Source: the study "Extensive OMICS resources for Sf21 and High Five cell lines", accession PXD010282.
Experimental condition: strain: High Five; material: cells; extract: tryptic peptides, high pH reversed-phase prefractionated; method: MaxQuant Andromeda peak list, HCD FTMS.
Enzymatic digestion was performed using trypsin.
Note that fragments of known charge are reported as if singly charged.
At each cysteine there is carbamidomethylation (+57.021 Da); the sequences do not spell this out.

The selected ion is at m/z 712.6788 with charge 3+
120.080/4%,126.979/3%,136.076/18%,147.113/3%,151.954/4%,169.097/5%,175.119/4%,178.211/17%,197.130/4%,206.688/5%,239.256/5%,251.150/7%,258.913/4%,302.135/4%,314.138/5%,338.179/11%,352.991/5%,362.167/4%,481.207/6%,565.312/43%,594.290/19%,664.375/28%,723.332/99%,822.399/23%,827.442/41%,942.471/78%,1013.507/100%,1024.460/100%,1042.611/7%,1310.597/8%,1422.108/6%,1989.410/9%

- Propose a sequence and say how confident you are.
  HLDDLEVSDVADYVNIYR (prob. 99%)

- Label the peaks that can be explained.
  - y1, 175.119
- y2, 338.179
- y4, 565.312
- y5, 664.375
- y6, 827.442
- y7, 942.471
- y8, 1013.507
- b2, 251.150
- b4, 481.207
- b5, 594.290
- b6, 723.332
- b6^2, 362.167
- b7, 822.399
- b9, 1024.460
- internal-VSD, 302.135
- imm(Y), 136.076

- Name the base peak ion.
  At m/z 1013.507: y8, corresponding to the last 8 residues (ADYVNIYR), charge 1+.

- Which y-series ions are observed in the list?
  y1, y2, y4, y5, y6, y7 and y8.